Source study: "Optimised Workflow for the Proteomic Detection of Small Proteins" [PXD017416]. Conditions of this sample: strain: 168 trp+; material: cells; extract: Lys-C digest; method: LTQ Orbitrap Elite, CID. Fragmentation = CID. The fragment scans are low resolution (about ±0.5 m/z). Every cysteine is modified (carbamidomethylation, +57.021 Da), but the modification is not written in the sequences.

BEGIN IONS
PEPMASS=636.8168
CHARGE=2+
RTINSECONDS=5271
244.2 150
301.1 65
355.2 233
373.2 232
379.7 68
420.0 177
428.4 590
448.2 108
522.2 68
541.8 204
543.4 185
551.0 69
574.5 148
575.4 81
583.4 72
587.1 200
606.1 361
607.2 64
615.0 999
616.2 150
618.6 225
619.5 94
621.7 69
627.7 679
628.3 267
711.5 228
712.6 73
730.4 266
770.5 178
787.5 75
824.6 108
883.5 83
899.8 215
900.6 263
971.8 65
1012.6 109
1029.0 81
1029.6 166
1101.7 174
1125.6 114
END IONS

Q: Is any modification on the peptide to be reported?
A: Yes. Modification(s): carbamylation on the N-terminus.

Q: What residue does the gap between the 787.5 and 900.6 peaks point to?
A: The spacing of 113.1 matches leucine or isoleucine (L/I), whose residue mass is 113.1.

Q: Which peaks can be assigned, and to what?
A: 627.7 -> p-18^2; 730.4 -> b6; 900.6 -> b8; 355.2 -> y3-18; 373.2 -> y3; 899.8 -> y8; 543.4 -> y5; 770.5 -> y7; 1101.7 -> y10; 1029.6 -> b9; 244.2 -> y2; 1012.6 -> b9-17 or y9-18; 883.5 -> b8-17; 787.5 -> b7

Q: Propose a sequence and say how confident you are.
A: (carb)-QAMENLGIEPK
Confidence in the match: fairly confident, 85%

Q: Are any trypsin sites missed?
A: None.

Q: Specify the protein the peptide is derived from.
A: Peptidase T (pepT, P55179), residues 340 to 350.

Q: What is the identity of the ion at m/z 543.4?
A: m/z 543.4 is identified as y5, representing the last 5 residues (GIEPK), charge 1+.

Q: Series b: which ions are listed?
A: b6, b7, b8 and b9.